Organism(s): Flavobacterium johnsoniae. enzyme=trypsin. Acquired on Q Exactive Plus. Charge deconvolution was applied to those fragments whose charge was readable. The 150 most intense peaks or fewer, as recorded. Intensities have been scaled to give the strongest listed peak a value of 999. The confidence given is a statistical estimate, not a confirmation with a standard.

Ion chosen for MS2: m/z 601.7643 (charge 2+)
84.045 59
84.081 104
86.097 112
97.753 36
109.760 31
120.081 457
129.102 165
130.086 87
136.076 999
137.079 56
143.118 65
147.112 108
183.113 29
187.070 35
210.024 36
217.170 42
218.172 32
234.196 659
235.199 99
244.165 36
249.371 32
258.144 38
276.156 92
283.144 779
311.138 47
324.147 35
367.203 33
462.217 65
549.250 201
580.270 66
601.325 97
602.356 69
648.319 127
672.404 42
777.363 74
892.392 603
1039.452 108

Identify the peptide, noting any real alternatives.
YFDEVSGEEK 0.99

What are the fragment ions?
mz,ion
147.112,y1
276.156,y2
462.217,y4
549.250,y5
648.319,y6
777.363,y7
892.392,y8
1039.452,y9
311.138,b2
129.102,y1-H2O
130.086,y1-NH3
258.144,y2-H2O
283.144,a2
187.070,int GE
84.045,E-H2O immonium
84.081,K-NH3 immonium
120.081,F immonium
136.076,Y immonium
137.079,Y immonium iso1

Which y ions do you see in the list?
y1, y2, y4, y5, y6, y7, y8 and y9.

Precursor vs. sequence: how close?
With a calculated m/z of 601.7642, the error comes to +0.1 ppm.

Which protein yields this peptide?
Ancillary SecYEG translocon subunit/Cell division coordinator CpoB TPR domain-containing protein (BKM63_12280, A0A1J7BRK3), residues 196 to 205; the same sequence is also encoded elsewhere (other genes: 1).